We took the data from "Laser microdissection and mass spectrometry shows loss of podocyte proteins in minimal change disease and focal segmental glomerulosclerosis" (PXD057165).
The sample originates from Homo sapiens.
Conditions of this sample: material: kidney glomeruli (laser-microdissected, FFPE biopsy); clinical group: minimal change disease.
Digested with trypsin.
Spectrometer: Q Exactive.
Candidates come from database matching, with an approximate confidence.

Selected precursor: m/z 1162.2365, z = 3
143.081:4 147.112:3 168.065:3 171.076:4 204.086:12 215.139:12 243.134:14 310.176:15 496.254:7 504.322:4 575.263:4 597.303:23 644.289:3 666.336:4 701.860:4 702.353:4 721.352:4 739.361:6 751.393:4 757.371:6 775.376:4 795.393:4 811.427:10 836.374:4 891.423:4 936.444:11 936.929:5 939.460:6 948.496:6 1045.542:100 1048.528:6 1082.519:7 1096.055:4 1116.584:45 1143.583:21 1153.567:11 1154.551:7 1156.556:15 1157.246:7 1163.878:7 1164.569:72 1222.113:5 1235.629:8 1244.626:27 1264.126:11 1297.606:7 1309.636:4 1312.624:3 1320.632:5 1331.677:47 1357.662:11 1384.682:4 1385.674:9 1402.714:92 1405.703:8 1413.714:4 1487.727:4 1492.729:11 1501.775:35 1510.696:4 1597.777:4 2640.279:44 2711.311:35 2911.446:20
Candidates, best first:
1) IESSSASLANGHTLDLNC(+57.02)LVASQAPHTITWYK [0.90]
PTMs: carbamidomethylation on C18; Formula: C152H238N42O50S; Theoretical neutral mass: 3483.7093 Da; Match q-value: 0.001; Measured neutral mass: 3483.688 Da; Residues the ladder does not order: I1-E2, S3-A6, S7-L8, A9-H12, T13-L19, T27-I28
Fragment assignments:
147.112  y1
215.139  a2
243.134  b2
310.176  y2
496.254  y3
575.263  b6
597.303  y4
644.289  b7-18
666.336  y11^2+
701.860  y12^2+
751.393  y13^2+
757.371  b8-18
775.376  b8
811.427  y6
936.444  y16-17^2+
948.496  y7
1045.542  y8
1116.584  y9
1154.551  b12
1156.556  parent-17^3+
1244.626  y10
1331.677  y11
1384.682  y12-18
1385.674  y12-17
1402.714  y12
1501.775  y13